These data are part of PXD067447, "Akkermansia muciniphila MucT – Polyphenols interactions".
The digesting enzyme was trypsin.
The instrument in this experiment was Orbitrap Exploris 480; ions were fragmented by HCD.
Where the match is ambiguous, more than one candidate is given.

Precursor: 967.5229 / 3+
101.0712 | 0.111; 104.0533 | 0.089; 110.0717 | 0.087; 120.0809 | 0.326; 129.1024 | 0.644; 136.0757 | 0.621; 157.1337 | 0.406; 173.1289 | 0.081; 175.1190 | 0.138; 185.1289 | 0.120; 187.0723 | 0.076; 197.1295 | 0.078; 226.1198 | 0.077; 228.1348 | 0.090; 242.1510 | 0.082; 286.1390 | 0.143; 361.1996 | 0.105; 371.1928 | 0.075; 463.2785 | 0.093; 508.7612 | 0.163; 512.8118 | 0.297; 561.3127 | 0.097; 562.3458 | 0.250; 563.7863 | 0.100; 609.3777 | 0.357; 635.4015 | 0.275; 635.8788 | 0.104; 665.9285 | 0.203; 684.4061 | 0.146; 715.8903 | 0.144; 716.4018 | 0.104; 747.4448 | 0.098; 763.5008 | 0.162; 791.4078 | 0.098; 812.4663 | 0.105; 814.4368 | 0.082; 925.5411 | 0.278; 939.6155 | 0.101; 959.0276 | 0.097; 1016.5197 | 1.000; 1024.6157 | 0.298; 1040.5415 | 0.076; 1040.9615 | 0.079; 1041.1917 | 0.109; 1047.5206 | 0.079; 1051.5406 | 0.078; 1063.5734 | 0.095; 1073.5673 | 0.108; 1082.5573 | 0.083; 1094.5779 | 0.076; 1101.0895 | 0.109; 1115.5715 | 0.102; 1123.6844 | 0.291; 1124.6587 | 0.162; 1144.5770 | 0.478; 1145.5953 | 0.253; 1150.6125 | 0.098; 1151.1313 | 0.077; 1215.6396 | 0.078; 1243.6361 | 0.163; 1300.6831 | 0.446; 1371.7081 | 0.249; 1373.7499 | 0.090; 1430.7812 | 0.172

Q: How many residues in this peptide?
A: The peptide has 27 residues.

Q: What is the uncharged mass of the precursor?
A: 2899.547 Da; that is (m/z − 1.00728) times 3.

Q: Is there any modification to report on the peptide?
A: None.

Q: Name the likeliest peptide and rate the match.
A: SLRVLDGAIVVFCGVAGVQPQTETVWR
Confidence: almost certain, 99%

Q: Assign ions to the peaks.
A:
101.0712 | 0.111 [Q immonium]; 104.0533 | 0.089 [unknown]; 110.0717 | 0.087 [unknown]; 120.0809 | 0.326 [F immonium]; 129.1024 | 0.644 [unknown]; 136.0757 | 0.621 [unknown]; 157.1337 | 0.406 [internal AI-CO]; 173.1289 | 0.081 [a2]; 175.1190 | 0.138 [y1]; 185.1289 | 0.120 [internal AI]; 187.0723 | 0.076 [unknown]; 197.1295 | 0.078 [unknown]; 226.1198 | 0.077 [internal QP]; 228.1348 | 0.090 [internal VQ]; 242.1510 | 0.082 [internal GAI]; 286.1390 | 0.143 [internal LDG]; 361.1996 | 0.105 [y2]; 371.1928 | 0.075 [unknown]; 463.2785 | 0.093 [b9++]; 508.7612 | 0.163 [y8++]; 512.8118 | 0.297 [b10++]; 561.3127 | 0.097 [y4]; 562.3458 | 0.250 [b11++]; 563.7863 | 0.100 [y9-H2O++]; 609.3777 | 0.357 [unknown]; 635.4015 | 0.275 [unknown]; 635.8788 | 0.104 [b12++]; 665.9285 | 0.203 [unknown]; 684.4061 | 0.146 [b6]; 715.8903 | 0.144 [b14++]; 716.4018 | 0.104 [unknown]; 747.4448 | 0.098 [unknown]; 763.5008 | 0.162 [unknown]; 791.4078 | 0.098 [y6]; 812.4663 | 0.105 [b8]; 814.4368 | 0.082 [unknown]; 925.5411 | 0.278 [b9]; 939.6155 | 0.101 [unknown]; 959.0276 | 0.097 [unknown]; 1016.5197 | 1.000 [y8]; 1024.6157 | 0.298 [b10]; 1040.5415 | 0.076 [unknown]; 1040.9615 | 0.079 [unknown]; 1041.1917 | 0.109 [unknown]; 1047.5206 | 0.079 [unknown]; 1051.5406 | 0.078 [unknown]; 1063.5734 | 0.095 [unknown]; 1073.5673 | 0.108 [unknown]; 1082.5573 | 0.083 [unknown]; 1094.5779 | 0.076 [unknown]; 1101.0895 | 0.109 [unknown]; 1115.5715 | 0.102 [unknown]; 1123.6844 | 0.291 [b11]; 1124.6587 | 0.162 [unknown]; 1144.5770 | 0.478 [y9]; 1145.5953 | 0.253 [unknown]; 1150.6125 | 0.098 [unknown]; 1151.1313 | 0.077 [unknown]; 1215.6396 | 0.078 [unknown]; 1243.6361 | 0.163 [y10]; 1300.6831 | 0.446 [y11]; 1371.7081 | 0.249 [y12]; 1373.7499 | 0.090 [b13]; 1430.7812 | 0.172 [b14]

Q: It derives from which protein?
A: Elongation factor G (fusA, B2UMU2), residues 116 to 142.